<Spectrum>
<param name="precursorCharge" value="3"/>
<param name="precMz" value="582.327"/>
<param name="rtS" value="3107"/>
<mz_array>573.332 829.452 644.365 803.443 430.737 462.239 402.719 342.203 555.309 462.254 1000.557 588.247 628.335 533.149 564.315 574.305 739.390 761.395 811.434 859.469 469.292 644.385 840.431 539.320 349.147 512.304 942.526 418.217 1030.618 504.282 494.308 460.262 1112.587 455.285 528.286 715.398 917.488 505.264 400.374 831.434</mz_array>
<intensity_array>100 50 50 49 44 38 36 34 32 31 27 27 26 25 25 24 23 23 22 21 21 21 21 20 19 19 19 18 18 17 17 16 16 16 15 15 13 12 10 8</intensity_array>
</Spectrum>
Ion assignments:
573.332	y5
644.365	y6
715.398	y7
829.452	y8
942.526	y9
564.315	y11++
342.203	b3
455.285	b4
803.443	b7
811.434	y8-H2O
555.309	y11-H2O++
349.147	int YQG
504.282	int VIYQ
Rank 1: ELVIYQGLNAALLDGR (99%)
Elemental formula: C78H129N21O24
Calculated monoisotopic mass: 1743.9519 Da
Cleavages seen: 8 of 15
Taxon: Caulobacter vibrioides
Measured neutral mass: 1743.959 Da
Residues the ladder does not order: E1-V3, Q6-G7, L12-R16

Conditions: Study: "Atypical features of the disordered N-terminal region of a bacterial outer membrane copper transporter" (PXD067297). This sample is of Caulobacter vibrioides NA1000 origin. Experimental condition: strain: NA1000; medium: PYE. Digestion of the proteins employed trypsin. The instrument in this experiment was timsTOF Pro.